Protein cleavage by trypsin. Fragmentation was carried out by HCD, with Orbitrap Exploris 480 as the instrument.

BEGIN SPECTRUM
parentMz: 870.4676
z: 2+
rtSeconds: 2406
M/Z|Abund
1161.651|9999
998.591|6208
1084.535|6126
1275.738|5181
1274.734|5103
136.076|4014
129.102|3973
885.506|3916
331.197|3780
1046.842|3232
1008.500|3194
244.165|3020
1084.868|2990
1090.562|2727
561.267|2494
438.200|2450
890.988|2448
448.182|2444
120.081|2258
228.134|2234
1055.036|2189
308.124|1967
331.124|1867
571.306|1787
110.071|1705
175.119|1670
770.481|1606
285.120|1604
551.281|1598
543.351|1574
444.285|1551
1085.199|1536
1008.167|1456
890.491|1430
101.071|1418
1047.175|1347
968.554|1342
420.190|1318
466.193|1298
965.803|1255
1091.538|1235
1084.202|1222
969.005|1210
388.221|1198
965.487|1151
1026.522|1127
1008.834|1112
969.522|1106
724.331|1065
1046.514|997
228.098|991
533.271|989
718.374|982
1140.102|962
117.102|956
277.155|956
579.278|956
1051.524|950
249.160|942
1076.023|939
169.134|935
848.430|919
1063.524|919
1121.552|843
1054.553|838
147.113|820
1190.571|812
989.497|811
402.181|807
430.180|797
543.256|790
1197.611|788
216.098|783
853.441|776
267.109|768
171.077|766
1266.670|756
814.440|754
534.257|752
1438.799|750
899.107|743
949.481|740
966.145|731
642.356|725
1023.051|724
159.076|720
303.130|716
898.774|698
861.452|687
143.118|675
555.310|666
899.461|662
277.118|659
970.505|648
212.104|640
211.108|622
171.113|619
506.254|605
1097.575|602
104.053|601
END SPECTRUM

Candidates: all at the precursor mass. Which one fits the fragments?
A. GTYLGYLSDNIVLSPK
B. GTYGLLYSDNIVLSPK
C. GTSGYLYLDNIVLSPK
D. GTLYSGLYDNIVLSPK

C - GTSGYLYLDNIVLSPK.

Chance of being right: 99%
Peak identities:
  1161.651 y10
  998.591 y9
  1275.738 y11 isotope
  1274.734 y11
  136.076 immonium Y
  129.102 y1-H2O
  885.506 y8
  331.197 y3
  244.165 y2
  561.267 b6-H2O
  438.200 a5
  448.182 b5-H2O
  308.124 internal-SGY
  770.481 y7
  285.120 b4-H2O
  551.281 a6
  543.351 y5
  444.285 y4
  466.193 b5
  724.331 b7-H2O
  228.098 b3-H2O
  579.278 b6
  147.113 y1
  159.076 b2
  303.130 b4
  861.452 p-H2O++